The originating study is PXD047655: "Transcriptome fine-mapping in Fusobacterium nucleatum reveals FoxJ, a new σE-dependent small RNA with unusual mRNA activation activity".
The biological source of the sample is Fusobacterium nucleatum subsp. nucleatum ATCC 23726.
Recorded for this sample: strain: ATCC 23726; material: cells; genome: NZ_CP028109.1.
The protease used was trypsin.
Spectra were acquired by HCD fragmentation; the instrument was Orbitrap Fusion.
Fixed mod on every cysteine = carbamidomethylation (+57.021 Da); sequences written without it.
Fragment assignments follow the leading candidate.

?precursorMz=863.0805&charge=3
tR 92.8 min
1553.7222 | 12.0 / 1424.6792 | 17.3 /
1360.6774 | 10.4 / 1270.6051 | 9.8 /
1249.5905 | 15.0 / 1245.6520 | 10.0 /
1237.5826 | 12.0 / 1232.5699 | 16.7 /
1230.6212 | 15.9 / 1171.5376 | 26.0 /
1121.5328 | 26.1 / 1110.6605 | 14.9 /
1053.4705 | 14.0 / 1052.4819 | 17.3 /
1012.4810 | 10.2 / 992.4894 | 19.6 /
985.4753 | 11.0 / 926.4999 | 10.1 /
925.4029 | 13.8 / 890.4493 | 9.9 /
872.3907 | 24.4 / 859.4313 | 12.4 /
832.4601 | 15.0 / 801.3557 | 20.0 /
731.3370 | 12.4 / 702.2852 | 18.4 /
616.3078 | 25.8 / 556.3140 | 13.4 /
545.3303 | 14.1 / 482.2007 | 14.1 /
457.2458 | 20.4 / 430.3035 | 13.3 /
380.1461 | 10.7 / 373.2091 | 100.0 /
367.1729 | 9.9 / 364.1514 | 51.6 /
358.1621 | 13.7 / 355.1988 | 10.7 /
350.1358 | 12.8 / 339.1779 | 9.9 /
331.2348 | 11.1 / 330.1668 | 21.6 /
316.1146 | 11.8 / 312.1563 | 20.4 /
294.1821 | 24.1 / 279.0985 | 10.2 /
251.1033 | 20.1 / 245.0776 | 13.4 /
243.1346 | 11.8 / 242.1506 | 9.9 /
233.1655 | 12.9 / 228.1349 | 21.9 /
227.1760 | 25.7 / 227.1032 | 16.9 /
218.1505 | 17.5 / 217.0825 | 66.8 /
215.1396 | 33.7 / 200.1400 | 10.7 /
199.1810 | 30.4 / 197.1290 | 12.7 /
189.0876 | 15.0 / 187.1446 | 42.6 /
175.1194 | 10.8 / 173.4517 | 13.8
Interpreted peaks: 373.2091: y3, 187.1446: a2, 215.1396: b2, 616.3078: y5, 330.1668: b3, 312.1563: b3-H2O, 1424.6792: y12, 358.1621: DEL internal, 350.1358: DYA internal, 197.1290: b2-H2O, 859.4313: y7, 731.3370: y6, 1553.7222: y13, 1237.5826: y21²⁺, 316.1146: ADE internal, 380.1461: TDY internal, 355.1988: y3-H2O, 1012.4810: y17²⁺, 890.4493: y15²⁺
Best hit: ITDYADELLEGHEEIKDGWPEK
Confidence: 99%
Competing matches: none
PTMs: none | Formula: C115H171N27O41 | Mass error: +2.7 ppm | Explained intensity: 34% | Cleavages seen: 11 of 21 | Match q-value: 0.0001 | Species: Fusobacterium nucleatum
Looks chimeric with: TGAHDGYVALADVYFK [z=2] - 294.1821: y2, 367.1729: b4, 457.2458: y3, 482.2007: b5, 556.3140: y4, 702.2852: b7, 801.3557: b8, 872.3907: b9, 926.4999: y8, 985.4753: b10, 1171.5376: b12, 1245.6520: y11, 1270.6051: b13, 1360.6774: y12